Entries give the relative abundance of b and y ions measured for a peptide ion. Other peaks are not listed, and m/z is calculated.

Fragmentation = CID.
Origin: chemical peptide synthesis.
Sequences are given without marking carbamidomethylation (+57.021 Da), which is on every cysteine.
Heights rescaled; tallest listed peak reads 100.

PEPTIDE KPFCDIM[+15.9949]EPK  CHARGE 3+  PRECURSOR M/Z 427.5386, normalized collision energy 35
1. 122.586 : 1 y2++
2. 147.113 : 4 y1
3. 187.108 : 1 y3++
4. 187.115 : 1 b3++
5. 226.155 : 17 b2
6. 244.166 : 8 y2
7. 260.625 : 5 y4++
8. 267.131 : 4 b4++
9. 317.167 : 14 y5++
10. 324.644 : 10 b5++
11. 373.208 : 14 y3
12. 373.223 : 14 b3
13. 374.681 : 4 y6++
14. 381.186 : 47 b6++
15. 454.696 : 15 y7++
16. 454.704 : 15 b7++
17. 519.225 : 14 b8++
18. 520.244 : 100 y4
19. 528.230 : 37 y8++
20. 533.254 : 3 b4
21. 567.752 : 6 b9++
22. 576.757 : 4 y9++
23. 633.328 : 12 y5
24. 648.281 : 28 b5
25. 748.355 : 5 y6
26. 761.365 : 3 b6
27. 908.385 : 1 y7
28. 908.400 : 1 b7

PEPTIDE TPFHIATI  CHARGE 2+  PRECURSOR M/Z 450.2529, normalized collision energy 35
1. 132.102 : 8 y1
2. 199.108 : 10 b2
3. 233.150 : 54 y2
4. 242.121 : 2 b4++
5. 277.668 : 1 y5++
6. 298.663 : 1 b5++
7. 304.187 : 6 y3
8. 334.182 : 9 b6++
9. 346.176 : 2 b3
10. 351.203 : 1 y6++
11. 384.706 : 100 b7++
12. 399.729 : 28 y7++
13. 417.271 : 3 y4
14. 483.235 : 8 b4
15. 554.330 : 3 y5
16. 596.319 : 18 b5
17. 667.356 : 78 b6
18. 701.398 : 12 y6
19. 768.404 : 66 b7
20. 798.451 : 4 y7

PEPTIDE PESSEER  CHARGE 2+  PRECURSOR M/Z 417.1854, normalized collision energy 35
1. 175.119 : 9 y1
2. 227.103 : 32 b2
3. 304.138 : 26 y5++
4. 304.162 : 26 y2
5. 314.135 : 8 b3
6. 401.167 : 6 b4
7. 433.204 : 4 y3
8. 520.236 : 11 y4
9. 530.209 : 12 b5
10. 607.268 : 100 y5
11. 659.252 : 3 b6
12. 736.311 : 20 y6

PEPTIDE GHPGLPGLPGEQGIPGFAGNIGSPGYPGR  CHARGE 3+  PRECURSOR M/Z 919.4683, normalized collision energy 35
1. 292.140 : 1 b3
2. 323.669 : 1 y6++
3. 329.193 : 17 y3
4. 349.162 : 1 b4
5. 365.206 : 1 b8++
6. 367.185 : 1 y7++
7. 413.732 : 2 b9++
8. 442.243 : 2 b10++
9. 452.238 : 1 y9++
10. 462.246 : 3 b5
11. 492.257 : 1 y4
12. 509.259 : 1 y10++
13. 537.770 : 4 y11++
14. 549.278 : 4 y5
15. 559.299 : 2 b6
16. 570.793 : 1 b12++
17. 573.289 : 1 y12++
18. 599.304 : 8 b13++
19. 616.320 : 2 b7
20. 646.331 : 47 y6
21. 646.823 : 47 y13++
22. 655.846 : 60 b14++
23. 675.333 : 3 y14++
24. 704.373 : 3 b15++
25. 723.860 : 100 y15++
26. 729.404 : 17 b8
27. 732.883 : 6 b16++
28. 733.363 : 16 y7
29. 780.402 : 3 y16++
30. 790.384 : 38 y8
31. 806.418 : 21 b17++
32. 826.457 : 10 b9
33. 841.936 : 28 b18++
34. 870.447 : 9 b19++
35. 872.942 : 6 y18++
36. 883.478 : 5 b10
37. 903.468 : 9 y9
38. 927.468 : 2 b20++
39. 937.463 : 3 y19++
40. 984.010 : 51 b21++
41. 1012.521 : 15 b11
42. 1014.500 : 20 y21++
43. 1017.511 : 6 y10
44. 1056.037 : 32 b23++
45. 1074.533 : 18 y11
46. 1104.563 : 3 b24++
47. 1140.580 : 6 b12
48. 1145.570 : 11 y12
49. 1148.079 : 8 y24++
50. 1197.601 : 5 b13
51. 1204.621 : 2 y25++
52. 1214.606 : 97 b26++
53. 1233.132 : 2 y26++
54. 1263.132 : 2 b27++
55. 1281.659 : 2 y27++
56. 1291.643 : 4 b28++
57. 1292.638 : 5 y13
58. 1310.685 : 61 b14
59. 1349.660 : 3 y14
60. 1350.188 : 3 y28++
61. 1407.738 : 1 b15
62. 1446.712 : 56 y15
63. 1464.759 : 1 b16
64. 1559.797 : 1 y16
65. 1611.828 : 1 b17
66. 1682.865 : 1 b18

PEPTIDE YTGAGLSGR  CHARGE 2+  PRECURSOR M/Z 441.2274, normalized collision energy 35
1. 175.119 : 1 y1
2. 232.140 : 3 y2
3. 245.143 : 1 y5++
4. 265.118 : 35 b2
5. 280.661 : 1 y6++
6. 309.172 : 1 y7++
7. 319.172 : 17 y3
8. 322.140 : 3 b3
9. 359.696 : 3 y8++
10. 393.177 : 14 b4
11. 432.257 : 71 y4
12. 450.198 : 1 b5
13. 489.278 : 35 y5
14. 560.315 : 7 y6
15. 563.282 : 5 b6
16. 617.337 : 100 y7
17. 650.314 : 1 b7
18. 707.336 : 1 b8
19. 718.384 : 8 y8

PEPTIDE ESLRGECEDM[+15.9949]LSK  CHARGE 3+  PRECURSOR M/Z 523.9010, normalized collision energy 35
1. 147.113 : 1 y1
2. 217.082 : 1 b2
3. 234.145 : 37 y2
4. 243.637 : 1 b4++
5. 247.636 : 1 y4++
6. 272.148 : 2 b5++
7. 305.149 : 11 y5++
8. 330.166 : 1 b3
9. 347.229 : 22 y3
10. 369.671 : 12 y6++
11. 416.685 : 7 b7++
12. 449.686 : 92 y7++
13. 481.206 : 7 b8++
14. 486.267 : 1 b4
15. 494.264 : 15 y4
16. 514.207 : 33 y8++
17. 538.719 : 3 b9++
18. 542.718 : 22 y9++
19. 543.289 : 9 b5
20. 609.291 : 89 y5
21. 612.237 : 7 b10++
22. 620.768 : 28 y10++
23. 668.779 : 1 b11++
24. 677.310 : 14 y11++
25. 712.295 : 4 b12++
26. 720.827 : 39 y12++
27. 738.334 : 100 y6
28. 832.362 : 1 b7
29. 898.365 : 62 y7
30. 961.404 : 1 b8
31. 1027.407 : 1 y8
32. 1076.431 : 1 b9
33. 1084.429 : 1 y9

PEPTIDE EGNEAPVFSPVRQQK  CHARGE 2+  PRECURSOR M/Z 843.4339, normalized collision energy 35
1. 275.171 : 1 y2
2. 301.114 : 3 b3
3. 403.230 : 2 y3
4. 430.157 : 2 b4
5. 495.280 : 1 y8++
6. 501.194 : 7 b5
7. 559.331 : 9 y4
8. 593.341 : 31 y10++
9. 598.247 : 3 b6
10. 628.859 : 34 y11++
11. 642.323 : 1 b12++
12. 658.399 : 4 y5
13. 693.380 : 4 y12++
14. 697.315 : 11 b7
15. 706.352 : 1 b13++
16. 750.402 : 11 y13++
17. 755.452 : 38 y6
18. 770.381 : 11 b14++
19. 778.913 : 41 y14++
20. 931.416 : 4 b9
21. 989.553 : 28 y8
22. 1028.468 : 1 b10
23. 1088.621 : 4 y9
24. 1127.537 : 3 b11
25. 1185.674 : 100 y10
26. 1256.711 : 12 y11
27. 1283.638 : 7 b12
28. 1385.754 : 1 y12
29. 1411.696 : 4 b13
30. 1499.797 : 1 y13
31. 1539.755 : 5 b14
32. 1556.818 : 1 y14

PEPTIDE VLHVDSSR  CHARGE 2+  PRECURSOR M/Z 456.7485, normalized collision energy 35
1. 175.119 : 3 y1
2. 213.160 : 3 b2
3. 225.147 : 1 b4++
4. 262.151 : 1 y2
5. 282.143 : 5 y5++
6. 326.177 : 2 b6++
7. 349.183 : 5 y3
8. 350.672 : 100 y6++
9. 369.693 : 1 b7++
10. 407.214 : 12 y7++
11. 449.287 : 9 b4
12. 464.210 : 12 y4
13. 563.278 : 20 y5
14. 564.314 : 9 b5
15. 651.346 : 1 b6
16. 700.337 : 12 y6
17. 738.378 : 1 b7
18. 813.421 : 1 y7

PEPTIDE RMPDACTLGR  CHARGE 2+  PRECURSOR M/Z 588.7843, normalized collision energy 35
1. 175.119 : 3 y1
2. 232.140 : 1 y2
3. 286.136 : 1 b5++
4. 288.149 : 4 b2
5. 339.174 : 1 y6++
6. 345.224 : 2 y3
7. 366.152 : 1 b6++
8. 385.202 : 1 b3
9. 416.676 : 1 b7++
10. 445.213 : 7 y8++
11. 446.272 : 2 y4
12. 473.218 : 1 b8++
13. 500.229 : 82 b4
14. 510.734 : 1 y9++
15. 571.266 : 8 b5
16. 606.303 : 2 y5
17. 677.340 : 100 y6
18. 731.296 : 4 b6
19. 792.367 : 3 y7
20. 832.344 : 7 b7
21. 889.420 : 29 y8
22. 945.428 : 8 b8
23. 1002.450 : 12 b9
24. 1020.460 : 21 y9

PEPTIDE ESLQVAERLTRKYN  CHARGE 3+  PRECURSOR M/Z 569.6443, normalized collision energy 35
1. 217.082 : 3 b2
2. 296.124 : 6 y2
3. 330.166 : 2 b3
4. 341.188 : 2 y5++
5. 397.730 : 1 y6++
6. 424.219 : 2 y3
7. 457.241 : 3 b8++
8. 458.225 : 4 b4
9. 475.780 : 33 y7++
10. 513.783 : 5 b9++
11. 540.301 : 30 y8++
12. 575.820 : 53 y9++
13. 580.320 : 2 y4
14. 625.354 : 100 y10++
15. 628.330 : 3 b6
16. 642.357 : 2 b11++
17. 681.368 : 39 y5
18. 689.383 : 66 y11++
19. 706.404 : 13 b12++
20. 745.926 : 79 y12++
21. 757.373 : 1 b7
22. 787.936 : 40 b13++
23. 789.442 : 24 y13++
24. 794.452 : 6 y6
25. 913.474 : 1 b8
26. 950.553 : 1 y7
27. 1026.558 : 1 b9
28. 1079.596 : 1 y8
29. 1127.605 : 1 b10
30. 1150.633 : 1 y9

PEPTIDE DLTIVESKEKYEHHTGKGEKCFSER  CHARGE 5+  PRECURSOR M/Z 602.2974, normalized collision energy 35
1. 175.119 : 2 y1
2. 196.100 : 1 y3++
3. 229.118 : 32 b2
4. 269.635 : 2 y4++
5. 276.134 : 1 y6+++
6. 304.162 : 2 y2
7. 319.148 : 1 y7+++
8. 330.166 : 26 b3
9. 338.155 : 4 y8+++
10. 391.194 : 12 y3
11. 399.861 : 2 y10+++
12. 413.697 : 5 y6++
13. 433.543 : 4 y11+++
14. 436.234 : 1 b11+++
15. 443.250 : 8 b4
16. 443.748 : 8 b8++
17. 478.219 : 2 y7++
18. 506.729 : 9 y8++
19. 508.269 : 5 b9++
20. 538.262 : 25 y4
21. 542.318 : 8 b5
22. 567.930 : 6 y14+++
23. 570.777 : 19 y9++
24. 572.316 : 18 b10++
25. 599.288 : 1 y10++
26. 623.311 : 30 b16+++
27. 649.812 : 24 y11++
28. 653.848 : 11 b11++
29. 664.983 : 13 y16+++
30. 666.009 : 100 b17+++
31. 685.016 : 15 b18+++
32. 698.293 : 59 y5
33. 707.997 : 28 y17+++
34. 718.341 : 24 y12++
35. 718.369 : 24 b12++
36. 750.696 : 6 y18+++
37. 758.393 : 5 b7
38. 779.706 : 13 y19+++
39. 786.870 : 45 y13++
40. 786.899 : 45 b13++
41. 822.720 : 33 y20+++
42. 824.073 : 15 b21+++
43. 826.388 : 7 y6
44. 851.392 : 3 y14++
45. 855.743 : 67 y21+++
46. 873.095 : 1 b22+++
47. 886.488 : 2 b8
48. 893.438 : 3 y22+++
49. 902.106 : 3 b23+++
50. 905.952 : 1 b15++
51. 932.923 : 2 y15++
52. 934.463 : 4 b16++
53. 955.430 : 1 y7
54. 964.815 : 1 y24+++
55. 996.971 : 1 y16++
56. 998.510 : 1 b17++
57. 1012.452 : 6 y8
58. 1015.531 : 3 b9
59. 1027.021 : 1 b18++
60. 1061.492 : 1 y17++
61. 1091.542 : 1 b19++
62. 1125.540 : 1 y18++
63. 1140.547 : 1 y9
64. 1143.626 : 1 b10
65. 1155.590 : 1 b20++
66. 1197.568 : 1 y10
67. 1233.577 : 1 y20++
68. 1235.605 : 1 b21++
69. 1298.616 : 1 y11
70. 1339.653 : 1 y22++
71. 1352.655 : 1 b23++
72. 1435.675 : 1 y12
73. 1435.731 : 1 b12
74. 1572.734 : 1 y13
75. 1572.790 : 1 b13